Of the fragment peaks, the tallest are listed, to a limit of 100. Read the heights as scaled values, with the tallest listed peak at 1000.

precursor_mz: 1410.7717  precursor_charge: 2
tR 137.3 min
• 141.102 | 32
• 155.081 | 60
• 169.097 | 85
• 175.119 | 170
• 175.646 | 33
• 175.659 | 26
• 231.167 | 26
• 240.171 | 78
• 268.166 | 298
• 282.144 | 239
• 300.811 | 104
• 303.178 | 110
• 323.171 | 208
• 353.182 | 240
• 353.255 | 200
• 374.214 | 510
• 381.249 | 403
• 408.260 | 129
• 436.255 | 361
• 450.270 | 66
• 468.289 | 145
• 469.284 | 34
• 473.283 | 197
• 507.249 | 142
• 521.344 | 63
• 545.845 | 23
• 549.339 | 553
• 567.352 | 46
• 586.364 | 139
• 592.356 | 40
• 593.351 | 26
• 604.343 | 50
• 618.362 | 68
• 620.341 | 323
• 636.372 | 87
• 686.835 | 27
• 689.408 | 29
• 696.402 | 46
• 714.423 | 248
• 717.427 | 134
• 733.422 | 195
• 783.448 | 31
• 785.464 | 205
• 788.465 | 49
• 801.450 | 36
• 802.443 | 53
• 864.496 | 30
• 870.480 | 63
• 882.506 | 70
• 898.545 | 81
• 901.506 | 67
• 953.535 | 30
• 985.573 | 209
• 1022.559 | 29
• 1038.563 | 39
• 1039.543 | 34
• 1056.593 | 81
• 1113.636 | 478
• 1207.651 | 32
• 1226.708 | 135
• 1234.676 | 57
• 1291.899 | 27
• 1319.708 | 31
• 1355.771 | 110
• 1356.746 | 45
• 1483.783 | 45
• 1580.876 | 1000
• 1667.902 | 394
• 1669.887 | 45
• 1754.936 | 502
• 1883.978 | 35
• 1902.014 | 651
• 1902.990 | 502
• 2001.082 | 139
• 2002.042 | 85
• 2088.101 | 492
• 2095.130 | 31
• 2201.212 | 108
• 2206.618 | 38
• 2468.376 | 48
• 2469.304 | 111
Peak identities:
175.119: y1
303.178: y2
374.214: y3
473.283: y4
586.364: y5
714.423: y6
785.464: y7
898.545: y8
985.573: y9
1113.636: y11
1226.708: y12
1355.771: y13
1580.876: y15
1667.902: y16
1754.936: y17
1902.014: y18
2001.082: y19
2088.101: y20
2201.212: y21
2468.376: y24
1234.676: y24++
282.144: b3
353.182: b4
507.249: b6
620.341: b7
733.422: b8
1883.978: y18-H2O
802.443: b9-H2O
901.506: b10-H2O
1319.708: b14-H2O
141.102: internal-AP-CO
155.081: internal-PG
169.097: internal-AP
268.166: internal-PGL
323.171: internal-PAPG
381.249: internal-PGLI
436.255: internal-PAPGL
549.339: internal-PAPGLI
567.352: internal-PGLISV
Top candidate: (ac)-AAPAPGLISVFSSPQELGASLAQLVAQR (99%)
Calculated monoisotopic mass: 2819.5181 Da; Matched intensity: 76%; Bonds covered: 22 of 27; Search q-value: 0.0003; Measured neutral mass: 2819.529 Da; Order not shown by the fragments: A1-P3, P5-G6, P14-Q15, G18-A19

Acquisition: Source species: Rattus norvegicus. Sample details: strain: Sprague-Dawley; material: liver; treatment: disulfiram; dose: 100 mg/kg body weight; medium: standard diet; time: 12 weeks. The proteins underwent trypsin digestion. The fragmentation method was HCD, and the measurements were made on Q Exactive.